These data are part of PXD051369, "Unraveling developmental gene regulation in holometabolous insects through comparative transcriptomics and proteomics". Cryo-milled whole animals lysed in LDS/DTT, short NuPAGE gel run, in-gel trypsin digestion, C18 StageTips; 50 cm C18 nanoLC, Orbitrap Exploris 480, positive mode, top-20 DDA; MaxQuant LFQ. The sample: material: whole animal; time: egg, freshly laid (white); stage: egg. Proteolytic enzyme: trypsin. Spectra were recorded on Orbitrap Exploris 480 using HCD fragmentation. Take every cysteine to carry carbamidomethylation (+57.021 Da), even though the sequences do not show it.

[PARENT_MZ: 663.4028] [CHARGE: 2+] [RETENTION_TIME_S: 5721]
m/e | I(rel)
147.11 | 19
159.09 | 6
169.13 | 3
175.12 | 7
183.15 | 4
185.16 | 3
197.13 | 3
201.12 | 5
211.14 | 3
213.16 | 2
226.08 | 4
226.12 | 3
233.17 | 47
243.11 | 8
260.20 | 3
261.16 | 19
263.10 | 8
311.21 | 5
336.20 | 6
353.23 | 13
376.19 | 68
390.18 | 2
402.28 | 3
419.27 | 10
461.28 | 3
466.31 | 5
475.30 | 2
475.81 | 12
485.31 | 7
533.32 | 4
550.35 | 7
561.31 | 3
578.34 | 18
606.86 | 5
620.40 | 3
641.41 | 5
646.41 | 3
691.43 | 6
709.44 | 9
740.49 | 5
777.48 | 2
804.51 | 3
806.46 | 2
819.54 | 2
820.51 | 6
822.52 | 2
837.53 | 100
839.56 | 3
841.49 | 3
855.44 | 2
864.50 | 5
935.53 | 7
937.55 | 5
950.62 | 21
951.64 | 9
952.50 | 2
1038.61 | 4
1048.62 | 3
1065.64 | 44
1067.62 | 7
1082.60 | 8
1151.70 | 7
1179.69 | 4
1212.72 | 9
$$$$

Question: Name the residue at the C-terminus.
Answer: K (lysine).

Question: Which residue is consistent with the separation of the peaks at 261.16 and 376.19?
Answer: Gap: 115.03 | Match: aspartate (D) | Residue mass: 115.03

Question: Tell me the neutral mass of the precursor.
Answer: 1324.791 Da = 2 × (m/z − 1.00728).

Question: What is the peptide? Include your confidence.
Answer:
1. LFDLPVRPGAIK (very high)

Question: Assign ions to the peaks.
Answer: y1+ = 147.11, int PV-CO = 169.13, int LP-CO = 183.15, int PV = 197.13, int LP = 211.14, int PGA = 226.12, a2+ = 233.17, y2+ = 260.20, b2+ = 261.16, int FD = 263.10, int PVR = 353.23, b3+ = 376.19, y8++ = 419.27, int LPVR = 466.31, y9++ = 475.81, y5+ = 485.31, y10++ = 533.32, int PVRPGA = 578.34, y11++ = 606.86, y6+ = 641.41, y7+ = 740.49, y8-NH3+ = 820.51, y8+ = 837.53, b7+ = 841.49, y9+ = 950.62, y10-NH3+ = 1048.62, y10+ = 1065.64, a11+ = 1151.70, b11+ = 1179.69, y11+ = 1212.72

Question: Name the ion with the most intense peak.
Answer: The peak at m/z 837.53 comes from y8+, that is, the last 8 residues (PVRPGAIK), charge 1+.